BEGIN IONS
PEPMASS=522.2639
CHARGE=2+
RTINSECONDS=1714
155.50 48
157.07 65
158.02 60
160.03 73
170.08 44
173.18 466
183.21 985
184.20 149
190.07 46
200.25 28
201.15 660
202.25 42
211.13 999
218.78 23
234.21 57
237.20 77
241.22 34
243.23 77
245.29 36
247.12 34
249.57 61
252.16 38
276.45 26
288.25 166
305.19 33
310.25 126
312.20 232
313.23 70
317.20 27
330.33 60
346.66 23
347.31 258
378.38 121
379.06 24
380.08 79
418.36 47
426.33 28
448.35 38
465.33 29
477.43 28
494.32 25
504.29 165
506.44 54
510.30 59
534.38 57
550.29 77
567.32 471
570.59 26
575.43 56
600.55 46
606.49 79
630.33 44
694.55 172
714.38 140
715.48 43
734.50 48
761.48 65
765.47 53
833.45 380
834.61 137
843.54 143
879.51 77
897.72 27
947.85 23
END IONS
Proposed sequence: VTEFGYATR
P(correct): 99%
Chemical formula: C47H70N12O15 | Theoretical neutral mass: 1042.5084 Da | Error: +4.7 ppm | Backbone bonds with an ion: 5 of 8 | Protein match: Sperm-associated microtubule inner protein 5 (Spmip5, Q9CQT6) | Protein's organism: Mus musculus | Observed mass: 1042.513 Da
Marked peaks: 347.31 = y3 +ATR, 510.30 = y4 +Y, 567.32 = y5 +G, 714.38 = y6 +F, 843.54 = y7 +E, 201.15 = b2 +VT, 534.38 = b5 +EFG, 550.29 = y5-NH3, 183.21 = b2-H2O, 312.20 = b3-H2O, 173.18 = a2, 715.48 = y6 M+1

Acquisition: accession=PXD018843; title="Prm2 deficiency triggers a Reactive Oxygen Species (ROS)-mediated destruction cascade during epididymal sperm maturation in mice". Sample species: Mus musculus. The study asks how loss of protamine 2 causes secondary sperm defects in mice. Epididymal sperm proteomes of Prm2-deficient, heterozygous and wild-type males were compared by label-free quantitative proteomics. Enzyme used for proteolysis: trypsin. Instrument: LTQ Orbitrap Elite, CID. Fragment tolerance: 0.5 m/z.